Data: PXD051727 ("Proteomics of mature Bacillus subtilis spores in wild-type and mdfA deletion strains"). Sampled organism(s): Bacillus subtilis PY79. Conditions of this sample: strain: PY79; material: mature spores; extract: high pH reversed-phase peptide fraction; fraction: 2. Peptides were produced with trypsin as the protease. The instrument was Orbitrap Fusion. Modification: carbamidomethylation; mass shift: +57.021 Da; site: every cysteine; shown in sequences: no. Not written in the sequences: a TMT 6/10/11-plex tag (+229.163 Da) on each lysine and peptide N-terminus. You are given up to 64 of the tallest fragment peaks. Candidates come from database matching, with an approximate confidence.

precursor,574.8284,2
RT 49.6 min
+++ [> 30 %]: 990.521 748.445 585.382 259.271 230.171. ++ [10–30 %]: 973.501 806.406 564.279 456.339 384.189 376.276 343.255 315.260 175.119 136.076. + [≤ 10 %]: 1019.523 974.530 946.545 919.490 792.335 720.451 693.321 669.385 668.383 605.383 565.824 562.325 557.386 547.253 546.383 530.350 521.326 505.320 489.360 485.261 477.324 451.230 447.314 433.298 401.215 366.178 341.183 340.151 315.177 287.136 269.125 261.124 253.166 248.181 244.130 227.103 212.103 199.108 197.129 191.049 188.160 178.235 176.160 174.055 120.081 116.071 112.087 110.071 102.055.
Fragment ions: 175.119 y1, 401.215 y3, 564.279 y4, 693.321 y5, 806.406 y6, 343.255 b1, 456.339 b2, 585.382 b3, 748.445 b4, 287.136 y2-NH3, 384.189 y3-NH3, 547.253 y4-NH3, 315.260 a1, 557.386 a3, 720.451 a4, 565.824 p-H2O^2, 199.108 internal PE-CO, 227.103 internal PE, 261.124 internal YP, 102.055 E immonium, 112.087 R-NH3 immonium, 136.076 Y immonium, 230.171 intact tag
Interpretation: ILEYPER
Chance of being right: 0.99
Mods: only the fixed ones
Monoisotopic mass: 1147.6440 Da
Precursor mass error: -1.5 ppm
Matched intensity: 50%
Bond coverage: 5 of 6
From protein: UvrABC system protein A (uvrA, O34863)
Taxon: Bacillus subtilis
Neutral mass: 1147.642 Da